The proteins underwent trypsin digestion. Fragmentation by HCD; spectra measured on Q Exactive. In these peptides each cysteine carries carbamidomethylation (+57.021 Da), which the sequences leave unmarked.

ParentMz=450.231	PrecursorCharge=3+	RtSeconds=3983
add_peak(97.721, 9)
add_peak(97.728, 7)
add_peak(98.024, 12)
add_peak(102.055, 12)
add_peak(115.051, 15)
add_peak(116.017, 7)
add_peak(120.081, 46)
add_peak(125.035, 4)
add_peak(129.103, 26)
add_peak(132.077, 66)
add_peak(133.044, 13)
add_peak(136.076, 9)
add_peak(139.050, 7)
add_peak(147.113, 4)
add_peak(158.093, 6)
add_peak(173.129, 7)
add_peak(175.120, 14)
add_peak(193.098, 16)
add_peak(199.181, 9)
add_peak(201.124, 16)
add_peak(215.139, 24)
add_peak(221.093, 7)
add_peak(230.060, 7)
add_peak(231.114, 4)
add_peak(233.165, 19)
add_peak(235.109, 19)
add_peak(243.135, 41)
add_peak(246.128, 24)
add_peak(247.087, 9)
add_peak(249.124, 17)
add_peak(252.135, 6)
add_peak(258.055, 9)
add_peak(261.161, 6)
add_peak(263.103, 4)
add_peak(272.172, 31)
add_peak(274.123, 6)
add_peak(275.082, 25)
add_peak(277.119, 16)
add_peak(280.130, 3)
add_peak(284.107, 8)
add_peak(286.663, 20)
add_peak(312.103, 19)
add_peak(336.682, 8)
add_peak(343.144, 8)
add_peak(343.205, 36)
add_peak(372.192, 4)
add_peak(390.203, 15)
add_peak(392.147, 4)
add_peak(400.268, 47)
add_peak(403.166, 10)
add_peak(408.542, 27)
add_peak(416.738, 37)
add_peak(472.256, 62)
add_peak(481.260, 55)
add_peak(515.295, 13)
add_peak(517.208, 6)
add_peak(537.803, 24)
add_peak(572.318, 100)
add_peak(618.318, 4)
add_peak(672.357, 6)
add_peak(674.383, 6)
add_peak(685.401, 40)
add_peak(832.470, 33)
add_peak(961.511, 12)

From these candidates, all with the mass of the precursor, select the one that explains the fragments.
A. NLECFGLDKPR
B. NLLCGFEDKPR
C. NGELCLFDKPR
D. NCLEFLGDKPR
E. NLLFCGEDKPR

D
How many b and y ions match? 9 for A, 4 for B, 4 for C, 15 for D and 4 for E.

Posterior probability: 0.99
Identified fragments:
175.120 y1
272.172 y2
400.268 y3
515.295 y4
572.318 y5
286.663 y5++
685.401 y6
343.205 y6++
832.470 y7
416.738 y7++
961.511 y8
481.260 y8++
537.803 y9++
275.082 b2
517.208 b4
158.093 y1-NH3
472.256 y8-H2O++
258.055 b2-NH3
247.087 a2
215.139 int(LE-CO)
233.165 int(FL-CO)
243.135 int(LE)
246.128 int(CL-CO)
249.124 int(EF-CO)
261.161 int(FL)
274.123 int(CL)
277.119 int(EF)
372.192 int(LEF-H2O)
390.203 int(LEF)
403.166 int(CLE)
102.055 immonium E
120.081 immonium F
133.044 immonium C(cam)